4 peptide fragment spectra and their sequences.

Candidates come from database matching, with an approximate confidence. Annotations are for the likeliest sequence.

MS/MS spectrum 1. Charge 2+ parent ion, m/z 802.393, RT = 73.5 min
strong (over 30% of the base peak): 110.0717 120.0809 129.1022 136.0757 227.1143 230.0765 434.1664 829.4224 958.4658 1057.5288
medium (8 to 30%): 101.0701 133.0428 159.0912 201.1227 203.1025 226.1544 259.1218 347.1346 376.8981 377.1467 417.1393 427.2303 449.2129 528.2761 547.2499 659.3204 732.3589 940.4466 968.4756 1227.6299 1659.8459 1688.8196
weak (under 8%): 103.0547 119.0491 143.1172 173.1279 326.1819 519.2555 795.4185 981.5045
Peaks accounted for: Imm-H at 110.0717, Imm-F at 120.0809, internal TV-CO at 173.1279, internal TV at 201.1227, internal TT at 203.1025, y2 at 227.1143, b2 at 230.0765, y3 at 326.1819, b3 at 377.1467, b4-NH3 at 417.1393, y4 at 427.2303, b4 at 434.1664, a5 at 519.2555, y5 at 528.2761, b5 at 547.2499, y6 at 659.3204, y8 at 829.4224, y9-H2O at 940.4466, y9 at 958.4658, y10 at 1057.5288, y12 at 1227.6299
Peptide: DNFGIVEGLMTTVHA
Confidence: high, 99%
Monoisotopic mass: 1602.7712 Da | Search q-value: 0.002

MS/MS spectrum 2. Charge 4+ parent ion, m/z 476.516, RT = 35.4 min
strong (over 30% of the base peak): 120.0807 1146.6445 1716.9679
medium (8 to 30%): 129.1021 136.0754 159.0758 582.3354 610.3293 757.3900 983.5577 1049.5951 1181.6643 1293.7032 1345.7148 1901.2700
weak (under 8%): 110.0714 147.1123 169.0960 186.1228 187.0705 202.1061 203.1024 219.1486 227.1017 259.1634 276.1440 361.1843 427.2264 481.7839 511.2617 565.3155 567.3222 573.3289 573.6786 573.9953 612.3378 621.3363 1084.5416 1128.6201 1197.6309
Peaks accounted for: Imm-H at 110.0714, Imm-F at 120.0807, a2 at 159.0758, internal AP at 169.0960, b2 at 187.0705, y8++ at 481.7839, b5 at 511.2617, y10-NH3++ at 565.3155, a6 at 582.3354, b6 at 610.3293, b7 at 757.3900, y9 at 1049.5951, y10 at 1146.6445, y11 at 1293.7032, y15 at 1716.9679
Peptide: DAPRAVFPSIVGRPRHQ
Confidence: fairly high, 90%
Monoisotopic mass: 1902.0336 Da | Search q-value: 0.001

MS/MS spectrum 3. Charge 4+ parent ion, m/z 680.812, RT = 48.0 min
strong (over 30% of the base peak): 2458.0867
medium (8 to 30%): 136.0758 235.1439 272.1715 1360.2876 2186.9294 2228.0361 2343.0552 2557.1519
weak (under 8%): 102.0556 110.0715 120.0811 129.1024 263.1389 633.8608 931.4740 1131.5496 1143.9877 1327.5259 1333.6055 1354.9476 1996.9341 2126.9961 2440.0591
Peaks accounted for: Imm-E at 102.0556, Imm-F at 120.0811, Imm-Y at 136.0758, a2 at 235.1439, b2 at 263.1389, y2 at 272.1715, y7 at 931.4740, y9 at 1131.5496, y11 at 1333.6055, y17 at 2126.9961, y18 at 2228.0361, y19 at 2343.0552, y20-H2O at 2440.0591, y20 at 2458.0867, y21 at 2557.1519
Peptide: YVDDTEFVRFDSDAENPRYEPR
Confidence: fairly high, 90%
Monoisotopic mass: 2719.2150 Da | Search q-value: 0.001

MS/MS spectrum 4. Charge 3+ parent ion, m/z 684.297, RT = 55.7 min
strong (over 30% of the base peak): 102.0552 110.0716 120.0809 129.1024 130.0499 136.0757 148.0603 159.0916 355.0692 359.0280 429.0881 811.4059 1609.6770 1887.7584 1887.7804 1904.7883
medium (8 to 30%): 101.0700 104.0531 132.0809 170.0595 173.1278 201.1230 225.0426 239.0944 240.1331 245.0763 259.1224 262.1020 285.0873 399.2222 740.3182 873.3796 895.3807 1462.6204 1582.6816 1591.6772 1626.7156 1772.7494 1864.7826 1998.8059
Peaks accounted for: Imm-E at 102.0552, Imm-M at 104.0531, Imm-H at 110.0716, Imm-F at 120.0809, y1-H2O at 130.0499, Imm-Y at 136.0757, y1 at 148.0603, Imm-W at 159.0916, y2-NH3 at 245.0763, y2 at 262.1020, b11++ at 740.3182, b13++ at 895.3807, b11-NH3 at 1462.6204, b12-NH3 at 1609.6770, b12 at 1626.7156, b13-NH3 at 1772.7494, y14 at 1864.7826
Peptide: WDDMEKIWHHTFYNE
Confidence: fairly high, 90%
Monoisotopic mass: 2049.8679 Da | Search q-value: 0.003

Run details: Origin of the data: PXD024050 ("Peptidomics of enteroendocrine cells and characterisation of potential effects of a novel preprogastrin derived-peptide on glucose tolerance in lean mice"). Sample source (organism): Mus musculus. The peptides were not produced by a protease digestion step. The mass spectrometer used for acquisition was Q Exactive.